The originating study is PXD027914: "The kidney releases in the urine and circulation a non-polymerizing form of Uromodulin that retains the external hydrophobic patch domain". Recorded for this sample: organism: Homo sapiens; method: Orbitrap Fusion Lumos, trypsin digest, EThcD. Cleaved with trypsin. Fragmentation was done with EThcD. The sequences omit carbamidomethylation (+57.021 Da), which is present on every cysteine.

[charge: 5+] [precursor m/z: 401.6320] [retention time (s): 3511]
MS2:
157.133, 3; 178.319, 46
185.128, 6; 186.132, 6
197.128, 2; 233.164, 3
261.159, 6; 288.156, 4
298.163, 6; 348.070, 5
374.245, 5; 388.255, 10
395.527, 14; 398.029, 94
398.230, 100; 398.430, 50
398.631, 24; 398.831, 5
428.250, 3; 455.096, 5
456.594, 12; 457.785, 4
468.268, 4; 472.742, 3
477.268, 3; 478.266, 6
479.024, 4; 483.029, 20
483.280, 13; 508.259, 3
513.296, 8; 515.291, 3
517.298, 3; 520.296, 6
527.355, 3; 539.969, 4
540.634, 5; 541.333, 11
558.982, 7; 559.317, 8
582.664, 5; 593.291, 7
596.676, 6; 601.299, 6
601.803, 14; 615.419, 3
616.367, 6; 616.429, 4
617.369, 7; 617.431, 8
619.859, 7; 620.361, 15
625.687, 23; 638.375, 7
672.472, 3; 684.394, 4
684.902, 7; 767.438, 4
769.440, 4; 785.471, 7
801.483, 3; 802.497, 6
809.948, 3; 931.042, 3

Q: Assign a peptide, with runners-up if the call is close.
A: ELKEHLKPFVELGHLSK
Assignment confidence: firm

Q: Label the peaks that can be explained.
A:
515.29  y9++
468.27  z4
638.38  z6
539.97  z14+++
582.66  z15+++
620.36  z16+++
388.26  c3
517.30  c4
767.44  c6
456.59  c11+++
769.44  c13++
513.30  c13+++
558.98  c14+++
596.68  c15+++
625.69  c16+++
398.03  precursor-H2O^5
398.23  precursor-NH3^5
398.43  precursor-NH3^5 isotope
398.63  precursor-NH3^5 2nd isotope
398.83  precursor-NH3^5 3rd isotope
559.32  c14+++ isotope

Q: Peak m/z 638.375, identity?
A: Identity of m/z 638.375: z6 - the last 6 residues (LGHLSK), charge 1+.

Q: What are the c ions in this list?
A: c3, c4, c6, c11, c13, c14, c15 and c16.